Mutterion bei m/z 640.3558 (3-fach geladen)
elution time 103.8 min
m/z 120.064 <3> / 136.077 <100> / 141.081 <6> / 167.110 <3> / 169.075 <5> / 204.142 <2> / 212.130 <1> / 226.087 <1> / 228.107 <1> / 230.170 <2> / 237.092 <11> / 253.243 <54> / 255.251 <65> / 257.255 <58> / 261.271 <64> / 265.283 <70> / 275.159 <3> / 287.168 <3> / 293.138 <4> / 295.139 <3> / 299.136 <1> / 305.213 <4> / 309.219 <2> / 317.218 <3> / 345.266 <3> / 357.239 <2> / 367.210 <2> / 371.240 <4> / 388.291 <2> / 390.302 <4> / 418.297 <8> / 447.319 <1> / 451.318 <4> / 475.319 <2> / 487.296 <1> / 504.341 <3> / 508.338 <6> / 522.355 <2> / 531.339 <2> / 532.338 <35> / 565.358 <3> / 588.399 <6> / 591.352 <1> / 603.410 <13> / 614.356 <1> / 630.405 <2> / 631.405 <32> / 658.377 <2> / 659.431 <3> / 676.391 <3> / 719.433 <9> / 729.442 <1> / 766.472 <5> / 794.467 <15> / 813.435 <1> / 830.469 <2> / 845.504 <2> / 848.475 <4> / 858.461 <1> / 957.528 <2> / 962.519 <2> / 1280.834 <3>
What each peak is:
- 136.077: immonium Y
- 305.213: cleaved tag
- 390.302: a1
- 418.297: b1
- 451.318: y1
- 504.341: a2
- 508.338: y2
- 532.338: b2
- 565.358: y3
- 603.410: a3
- 631.405: b3
- 719.433: y5
- 766.472: a4
- 794.467: b4
- 830.469: y6-H2O
- 848.475: y6
- 957.528: b5
- 962.519: y7
Peptide: [TMTpro]-INVYYNEAT[Dehydrated]GGK[TMTpro]
Confidence: high, 85%
Next best: [TMTpro]-INVYYNE[Dehydrated]ATGGK[TMTpro] - very low, 5%
Calculated monoisotopic mass: 1918.0446 Da
Mass error: +0.5 ppm
Cleavages seen: 10 of 11
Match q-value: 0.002
Neutral mass: 1918.046 Da

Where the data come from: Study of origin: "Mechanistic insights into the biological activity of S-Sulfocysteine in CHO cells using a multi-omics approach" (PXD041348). This one is from Cricetulus griseus. The digesting enzyme was trypsin. Recorded on timsTOF Pro.